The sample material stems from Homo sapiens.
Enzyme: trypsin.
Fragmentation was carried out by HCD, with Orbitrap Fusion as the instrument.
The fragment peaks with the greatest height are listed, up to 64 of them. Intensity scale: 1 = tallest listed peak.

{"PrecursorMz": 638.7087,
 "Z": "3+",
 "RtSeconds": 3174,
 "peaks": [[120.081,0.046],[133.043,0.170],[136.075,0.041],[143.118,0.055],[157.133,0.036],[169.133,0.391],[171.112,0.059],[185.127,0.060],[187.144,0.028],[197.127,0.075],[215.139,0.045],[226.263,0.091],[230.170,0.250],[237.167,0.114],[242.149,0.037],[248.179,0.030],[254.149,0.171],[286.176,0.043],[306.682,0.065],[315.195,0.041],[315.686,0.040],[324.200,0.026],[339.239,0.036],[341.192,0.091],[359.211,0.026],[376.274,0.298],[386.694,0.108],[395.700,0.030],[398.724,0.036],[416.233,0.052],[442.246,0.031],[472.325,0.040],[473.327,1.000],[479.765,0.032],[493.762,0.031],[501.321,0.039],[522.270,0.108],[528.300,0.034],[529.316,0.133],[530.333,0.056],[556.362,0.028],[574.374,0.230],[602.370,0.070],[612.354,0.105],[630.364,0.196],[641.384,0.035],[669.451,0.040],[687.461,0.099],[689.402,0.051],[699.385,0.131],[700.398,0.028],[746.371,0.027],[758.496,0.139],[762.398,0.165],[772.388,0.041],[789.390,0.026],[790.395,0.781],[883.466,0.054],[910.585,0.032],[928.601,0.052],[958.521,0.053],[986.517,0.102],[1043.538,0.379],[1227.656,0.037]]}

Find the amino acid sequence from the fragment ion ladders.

Precursor m/z 638.7087, charge 3+, neutral mass 1913.104 Da.

The y ions, taken from the C-terminus, build up from water plus a proton (19.018):
y1 376.274: +357.256 = K(+229.16)
y2 473.327: +97.053 = P
y3 574.374: +101.047 = T
y4 687.461: +113.087 = L/I
y5 758.496: +71.035 = A
y7 928.601: +170.105 = a gap that may be A + V, or G + L/I (this step gives no order)
The last y ion falls 985.51 short of MH+, which corresponds to a gap of unknown composition

b series | from N-terminus | start H+ (1.007):
b1 359.211: +358.204 = E with the terminal +229.16
b2 416.233: +57.022 = G
b3 529.316: +113.083 = L/I
b4 630.364: +101.048 = T
b5 790.395: +160.031 = C(+57.02)
b7 986.517: +196.122 = a gap that may be P + V (this step gives no order)
b8 1043.538: +57.021 = G
b10 1227.656: +184.118 = a gap that may be A + L/I (this step gives no order)

b 1043.538 plus y 758.496 differs from the neutral mass plus two protons by 113.08 = L/I

These steps get as far as [+229.1629]-EGLTC[+57.0215][gap 196.122]GLALTPK[+229.1629], leaving the gaps open. Read L as L or I.

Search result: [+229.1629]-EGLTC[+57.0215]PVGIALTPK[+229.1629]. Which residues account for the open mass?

196.122 Da is PV, whose residues add up to 196.121.
Calculated mass 1913.106 Da; observed 1913.104 Da.

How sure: 99%
Fragment ions:
mz,ion
133.043,imm(C(cam))
143.118,internal GL-CO
157.133,internal IA-CO
169.133,internal PV-CO
171.112,internal GL
185.127,internal IA
187.144,internal LT-CO
197.127,internal PV
215.139,internal LT
230.170,tag ion
237.167,y2++
242.149,internal GIA
254.149,internal PVG
286.176,internal ALT
359.211,b1+
376.274,y1+
416.233,b2+
473.327,y2+
501.321,a3+
529.316,b3+
556.362,y3-H2O+
574.374,y3+
602.370,a4+
612.354,b4-H2O+
630.364,b4+
669.451,y4-H2O+
687.461,y4+
758.496,y5+
762.398,a5+
772.388,b5-H2O+
790.395,b5+
910.585,y7-H2O+
928.601,y7+
958.521,a7+
986.517,b7+
1043.538,b8+
1227.656,b10+